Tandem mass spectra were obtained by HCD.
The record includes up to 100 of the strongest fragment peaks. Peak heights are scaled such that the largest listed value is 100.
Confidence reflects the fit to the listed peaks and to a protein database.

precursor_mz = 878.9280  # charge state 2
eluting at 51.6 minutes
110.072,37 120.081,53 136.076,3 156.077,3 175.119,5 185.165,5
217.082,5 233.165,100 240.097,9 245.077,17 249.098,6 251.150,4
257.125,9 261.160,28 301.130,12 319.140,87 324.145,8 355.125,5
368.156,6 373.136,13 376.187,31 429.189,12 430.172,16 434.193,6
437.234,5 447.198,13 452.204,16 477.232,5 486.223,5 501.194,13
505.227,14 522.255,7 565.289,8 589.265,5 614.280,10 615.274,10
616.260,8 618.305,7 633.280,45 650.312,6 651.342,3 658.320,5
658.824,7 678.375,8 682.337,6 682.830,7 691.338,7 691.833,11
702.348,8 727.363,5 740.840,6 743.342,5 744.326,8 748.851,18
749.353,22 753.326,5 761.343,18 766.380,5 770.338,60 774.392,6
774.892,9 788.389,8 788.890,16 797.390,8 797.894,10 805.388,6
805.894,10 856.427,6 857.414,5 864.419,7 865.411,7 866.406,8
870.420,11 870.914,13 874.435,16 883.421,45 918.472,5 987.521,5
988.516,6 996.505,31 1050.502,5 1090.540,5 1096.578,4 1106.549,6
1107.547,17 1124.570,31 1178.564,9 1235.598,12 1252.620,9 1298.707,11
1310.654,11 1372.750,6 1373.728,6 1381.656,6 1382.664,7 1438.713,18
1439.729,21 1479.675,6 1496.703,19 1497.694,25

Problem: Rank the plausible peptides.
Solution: FIDEQQILHWQHY
Reliability: 99%

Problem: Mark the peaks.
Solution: {"110.072": "H immonium", "120.081": "F immonium", "136.076": "Y immonium", "217.082": "internal DE-CO", "233.165": "a2", "245.077": "internal DE", "251.150": "internal LH", "257.125": "internal QQ", "261.160": "b2", "301.130": "y2-H2O", "319.140": "y2", "324.145": "internal HW", "355.125": "internal DEQ-H2O", "373.136": "internal DEQ", "376.187": "b3", "429.189": "y3-H2O", "430.172": "y3-NH3", "447.198": "y3", "452.204": "internal HWQ", "477.232": "a4", "486.223": "internal IDEQ", "501.194": "internal DEQQ", "505.227": "b4", "565.289": "internal LHWQ", "589.265": "internal HWQH", "615.274": "b5-H2O", "616.260": "b5-NH3", "618.305": "y9-NH3++", "633.280": "b5", "682.337": "y10-H2O++", "682.830": "y10-NH3++", "691.338": "y10++", "691.833": "y10++ M+1", "743.342": "b6-H2O", "744.326": "b6-NH3", "748.851": "y11++", "749.353": "y11++ M+1", "761.343": "b6", "770.338": "y5", "788.389": "b12++", "805.388": "y12++", "805.894": "y12++ M+1", "856.427": "b7-H2O", "857.414": "b7-NH3", "866.406": "y6-NH3", "870.420": "parent-NH3++", "870.914": "parent-NH3++ M+1", "874.435": "b7", "883.421": "y6", "987.521": "b8", "988.516": "b8 M+1", "996.505": "y7", "1096.578": "a9", "1106.549": "b9-H2O", "1107.547": "b9-NH3", "1124.570": "b9", "1235.598": "y9-NH3", "1252.620": "y9", "1310.654": "b10", "1381.656": "y10", "1382.664": "y10 M+1", "1438.713": "b11", "1479.675": "y11-NH3", "1496.703": "y11", "1497.694": "y11 M+1"}

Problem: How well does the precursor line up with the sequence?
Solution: Taking 878.9257 as the calculated m/z, the error equals +2.6 ppm.

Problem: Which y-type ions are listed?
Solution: y2, y3, y5, y6, y7, y9, y10, y11 and y12.